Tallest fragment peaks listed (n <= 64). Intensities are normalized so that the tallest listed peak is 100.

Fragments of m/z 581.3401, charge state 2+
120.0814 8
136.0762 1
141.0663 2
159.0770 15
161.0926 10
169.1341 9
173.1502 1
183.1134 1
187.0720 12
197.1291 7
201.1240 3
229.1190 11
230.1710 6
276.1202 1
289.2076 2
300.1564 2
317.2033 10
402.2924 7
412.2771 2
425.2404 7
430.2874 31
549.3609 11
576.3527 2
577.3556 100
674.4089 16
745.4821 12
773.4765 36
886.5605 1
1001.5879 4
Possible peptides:
1. [TMT6plex]-SLFPVIDAA (tentative, 50%)
2. [TMT6plex]-SIFPVIDAA (tentative, 50%)
These differ only by I and L, which have the same mass.
Neutral mass: 1160.666 Da
Peak annotations, taking the likeliest candidate:
immonium F 120.0814
internal-DA-CO 159.0770
y2 161.0926
internal-PV-CO 169.1341
internal-DA 187.0720
internal-PV 197.1291
internal-ID-CO 201.1240
internal-ID 229.1190
cleaved tag 230.1710
y3 276.1202
a1 289.2076
internal-IDA 300.1564
b1 317.2033
a2 402.2924
b2-H2O 412.2771
internal-PVID 425.2404
b2 430.2874
a3 549.3609
b3 577.3556
b4 674.4089
a5 745.4821
b5 773.4765
b6 886.5605
b7 1001.5879

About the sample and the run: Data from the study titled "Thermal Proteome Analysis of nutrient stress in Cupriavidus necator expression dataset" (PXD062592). Taxon: Cupriavidus necator H16. Experimental condition: strain: H16; material: cells. Enzymatic digestion was performed using trypsin. Acquired on Q Exactive. Charge deconvolution was applied to those fragments whose charge was readable.